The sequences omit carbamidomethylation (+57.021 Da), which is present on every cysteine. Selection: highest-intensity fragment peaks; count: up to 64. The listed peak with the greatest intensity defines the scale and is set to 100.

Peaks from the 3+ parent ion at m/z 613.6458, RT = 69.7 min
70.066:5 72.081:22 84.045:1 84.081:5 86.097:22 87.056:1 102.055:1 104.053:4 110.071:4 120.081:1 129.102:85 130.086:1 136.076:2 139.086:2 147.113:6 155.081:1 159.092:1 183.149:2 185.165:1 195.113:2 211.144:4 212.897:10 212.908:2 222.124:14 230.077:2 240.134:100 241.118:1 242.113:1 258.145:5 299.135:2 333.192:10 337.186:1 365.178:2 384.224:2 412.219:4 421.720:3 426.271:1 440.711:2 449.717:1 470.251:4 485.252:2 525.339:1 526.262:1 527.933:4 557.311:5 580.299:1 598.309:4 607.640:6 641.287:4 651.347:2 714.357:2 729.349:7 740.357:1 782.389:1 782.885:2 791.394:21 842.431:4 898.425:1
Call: EKPGSGINDVLMQHWK [99%]
Formula: C81H127N23O24S; Monoisotopic mass: 1837.9145 Da; Mass error: +0.6 ppm; Share of listed intensity explained: 87%; Backbone bonds with an ion: 9 of 15; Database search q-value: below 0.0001; From protein: phosphoglucomutase (alpha-D-glucose-1,6-bisphosphate-dependent) (CNAG_06313, J9W313); Organism: Cryptococcus neoformans
What each peak is: 147.113 [y1], 333.192 [y2], 470.251 [y3], 598.309 [y4], 729.349 [y5], 365.178 [y5^2], 842.431 [y6], 421.720 [y6^2], 714.357 [y12^2], 791.394 [y14^2], 527.933 [y14^3], 258.145 [b2], 412.219 [b4], 898.425 [b9], 449.717 [b9^2], 129.102 [y1-H2O], 130.086 [y1-NH3], 580.299 [y4-H2O], 782.389 [y14-H2O^2], 782.885 [y14-NH3^2], 240.134 [b2-H2O], 241.118 [b2-NH3], 337.186 [b3-H2O], 651.347 [b7-H2O], 440.711 [b9-H2O^2], 102.055 [a1], 384.224 [a4], 607.640 [prec-H2O^3], 155.081 [int PG], 230.077 [int ND], 242.113 [int PGS], 299.135 [int PGSG], 526.262 [int PGSGIN], 70.066 [imm P], 72.081 [imm V], 84.045 [imm E-H2O], 84.081 [imm K-NH3], 86.097 [imm L/I], 87.056 [imm N], 104.053 [imm M], 110.071 [imm H], 159.092 [imm W]

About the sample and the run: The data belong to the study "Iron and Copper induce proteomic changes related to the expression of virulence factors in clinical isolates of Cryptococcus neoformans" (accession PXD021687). Sample from Cryptococcus neoformans VNI. Sample conditions: strain: clinical isolate 2807 (VNI); material: cytoplasmic protein extract of yeast cells; medium: minimal medium. Peptides were produced with trypsin as the protease. MS/MS acquired on Q Exactive HF.